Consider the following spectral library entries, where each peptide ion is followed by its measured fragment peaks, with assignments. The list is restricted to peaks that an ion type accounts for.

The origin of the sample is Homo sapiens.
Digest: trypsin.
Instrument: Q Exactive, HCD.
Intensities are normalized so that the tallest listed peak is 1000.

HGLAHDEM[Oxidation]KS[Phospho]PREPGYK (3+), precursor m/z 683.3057
BEGIN PEAKS
147.113 = 132 = y(1)
195.088 = 210 = b(2)
290.160 = 75 = b(3)-H2O
308.172 = 97 = b(3)
310.174 = 39 = y(2)
379.209 = 74 = b(4)
423.727 = 176 = y(7) 2+
458.238 = 133 = y(8)-H3PO4 2+
464.251 = 231 = y(4)
518.235 = 59 = b(9) 2+
552.750 = 64 = b(10)-H3PO4 2+
595.798 = 40 = y(10)-H3PO4 2+
631.291 = 78 = b(6)
650.647 = 1000 = prec-H3PO4 3+
660.318 = 58 = y(11)-H3PO4 2+
661.975 = 126 = prec-CH4SO 3+
677.301 = 48 = prec-H2O 3+
743.844 = 104 = b(13)-H3PO4 2+
760.331 = 49 = b(7)
786.356 = 47 = y(13)-H3PO4 2+
821.886 = 87 = y(14)-H3PO4 2+
846.444 = 255 = y(7)
878.416 = 59 = y(15)-H3PO4 2+
902.413 = 92 = b(16)-H3PO4 2+
906.943 = 118 = y(16)-H3PO4 2+
915.462 = 128 = y(8)-H3PO4
1035.458 = 54 = b(9)
END PEAKS
Conf.: 99%

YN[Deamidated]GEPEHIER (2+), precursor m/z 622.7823
BEGIN PEAKS
86.097 = 128 = L/I immonium
102.055 = 88 = E immonium
110.072 = 109 = H immonium
129.112 = 22 = R immonium
136.076 = 1000 = Y immonium
145.061 = 39 = internal-N[Deamidated]G-CO
159.076 = 62 = internal-GE-CO
173.056 = 47 = internal-N[Deamidated]G
175.119 = 270 = y(1)
187.072 = 94 = internal-GE
199.107 = 23 = internal-EP-CO
227.102 = 22 = internal-EP
279.098 = 96 = b(2)
302.098 = 191 = internal-N[Deamidated]GE
304.160 = 89 = y(2)
336.118 = 43 = b(3)
390.704 = 422 = y(6) 2+
417.246 = 103 = y(3)
437.167 = 98 = a(4)
446.218 = 95 = y(7)-H2O 2+
465.160 = 132 = b(4)
483.735 = 189 = y(8) 2+
532.241 = 40 = y(9)-H2O 2+
532.739 = 52 = y(9)-NH3 2+
541.250 = 334 = y(9) 2+
554.305 = 179 = y(4)
613.778 = 78 = prec-H2O 2+
614.264 = 107 = prec-NH3 2+
683.346 = 67 = y(5)
780.399 = 915 = y(6)
909.441 = 51 = y(7)
966.467 = 166 = y(8)
1081.491 = 232 = y(9)
END PEAKS
Conf.: 99%

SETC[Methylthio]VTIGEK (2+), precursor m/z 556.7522
BEGIN PEAKS
84.045 = 176 = E-H2O immonium
84.081 = 256 = K-NH3 immonium
86.097 = 316 = L/I immonium
102.055 = 133 = E immonium
129.102 = 492 = y(1)-H2O
130.086 = 205 = y(1)-NH3
147.112 = 467 = y(1)
189.087 = 1000 = a(2)
199.071 = 90 = b(2)-H2O
215.138 = 33 = internal-TI
217.081 = 840 = b(2)
223.057 = 87 = internal-TC[Methylthio]-CO
251.051 = 82 = internal-TC[Methylthio]
258.144 = 75 = y(2)-H2O
300.117 = 102 = b(3)-H2O
318.129 = 92 = b(3)
333.176 = 356 = y(3)
446.259 = 171 = y(4)
449.116 = 34 = b(4)-H2O
547.309 = 362 = y(5)
646.375 = 255 = y(6)
795.373 = 281 = y(7)
896.419 = 566 = y(8)
END PEAKS
Conf.: 99%

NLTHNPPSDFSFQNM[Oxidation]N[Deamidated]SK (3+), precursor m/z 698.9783
BEGIN PEAKS
147.113 = 426 = y(1)
200.139 = 832 = a(2)
228.134 = 361 = b(2)
234.145 = 745 = y(2)
349.172 = 247 = y(3)
353.155 = 190 = internal-THN
377.113 = 164 = internal-NM[Oxidation]N[Deamidated]
397.170 = 252 = internal-PPSD
443.192 = 225 = y(7) 2+
466.243 = 224 = b(4)
488.726 = 184 = b(9) 2+
546.252 = 179 = y(5)-CH4SO
580.284 = 1000 = b(5)
610.250 = 863 = y(5)
677.340 = 228 = b(6)
721.279 = 393 = y(6)-NH3
738.308 = 489 = y(6)
749.323 = 265 = y(13)-H2O 2+
885.376 = 634 = y(7)
908.414 = 210 = y(8)-CH4SO
972.409 = 556 = y(8)
976.448 = 737 = b(9)
1123.516 = 186 = b(10)
1192.536 = 321 = b(11)-H2O
END PEAKS
Conf.: 95%